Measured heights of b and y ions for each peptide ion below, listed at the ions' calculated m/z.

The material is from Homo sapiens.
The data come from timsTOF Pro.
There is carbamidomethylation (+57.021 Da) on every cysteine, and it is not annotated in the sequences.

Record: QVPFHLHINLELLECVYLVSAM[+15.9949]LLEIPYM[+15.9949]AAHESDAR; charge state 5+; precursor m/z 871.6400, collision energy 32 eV
448.215 64 y4;
577.258 53 y5;
600.338 74 b10++;
632.275 32 y11++;
664.859 100 b11++;
688.817 58 y12++;
714.317 31 y6;
721.401 78 b12++;
753.338 75 y13++;
777.943 70 b13++;
785.354 33 y7;
809.880 5 y14++;
842.464 46 b14++;
859.457 72 b7;
866.422 71 y15++;
922.480 73 b15++;
939.940 49 y16++;
972.014 40 b16++;
972.541 26 b8;
975.458 38 y17++;
1018.974 82 y18++;
1053.546 47 b17++;
1068.509 5 y19++;
1110.088 52 b18++;
1125.051 6 y20++;
1203.138 54 b20++;
1206.582 6 y21++;
1263.542 19 y11;
1368.716 20 b23++;
1376.626 27 y12

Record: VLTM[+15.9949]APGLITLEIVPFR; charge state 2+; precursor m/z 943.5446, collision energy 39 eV
314.207 100 b3;
322.187 54 y2;
419.240 73 y3;
461.243 16 b4;
518.309 67 y4;
532.280 56 b5;
629.333 16 b6;
631.393 69 y5;
686.354 48 b7;
760.435 73 y6;
799.438 43 b8;
873.519 55 y7;
912.522 59 b9;
974.567 94 y8;
1013.570 29 b10;
1087.651 60 y9;
1126.654 100 b11;
1200.735 20 y10;
1255.697 36 b12;
1257.757 29 y11;
1354.809 43 y12;
1368.781 86 b13;
1467.849 32 b14

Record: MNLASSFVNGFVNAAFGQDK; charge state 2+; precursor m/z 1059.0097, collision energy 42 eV
359.175 88 b3;
430.212 52 b4;
447.220 89 y4;
517.244 53 b5;
594.288 48 y5;
604.276 81 b6;
665.325 44 y6;
736.362 53 y7;
751.344 63 b7;
850.405 77 y8;
850.413 69 b8;
949.474 70 y9;
964.456 40 b9;
1021.477 63 b10;
1153.564 100 y11;
1168.546 59 b11;
1366.675 35 y13;
1381.657 36 b13

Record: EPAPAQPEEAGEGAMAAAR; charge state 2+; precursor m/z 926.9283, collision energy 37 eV
594.288 14 b6;
647.329 85 y7;
904.431 100 y10;
1033.473 65 y11;
1259.568 62 y13

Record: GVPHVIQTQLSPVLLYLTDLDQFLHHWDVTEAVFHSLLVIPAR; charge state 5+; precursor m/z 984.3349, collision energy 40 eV
366.214 64 b7++;
456.293 70 y4;
480.767 54 b9++;
490.277 63 b5;
503.314 37 y9++;
537.309 68 b10++;
555.361 92 y5;
576.848 59 y10++;
580.825 85 b11++;
603.361 40 b6;
626.382 63 y11++;
629.351 74 b12++;
661.901 64 y12++;
668.445 67 y6;
678.885 61 b13++;
726.422 16 y13++;
731.420 34 b7;
735.427 100 b14++;
781.529 28 y7;
791.969 47 b15++;
826.480 49 y15++;
832.468 22 b8;
868.561 64 y8;
873.501 38 b16++;
883.994 54 y16++;
930.043 46 b17++;
960.526 74 b9;
980.567 56 b18++;
1005.620 23 y9;
1073.610 34 b10;
1114.092 72 y19++;
1152.136 57 b21++;
1160.642 39 b11;
1322.794 52 y12;
1356.763 30 b13

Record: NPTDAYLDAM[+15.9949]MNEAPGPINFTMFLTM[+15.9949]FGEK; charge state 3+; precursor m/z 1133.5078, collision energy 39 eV
428.178 99 b4;
480.245 67 y4;
499.215 78 b5;
662.278 68 b6;
728.328 38 y6;
775.362 40 b7;
841.412 83 y7;
846.412 75 y14++;
923.449 100 y16++;
958.968 91 y17++;
961.426 50 b9;
988.481 25 y8;
1108.462 21 b10;
1553.625 29 b14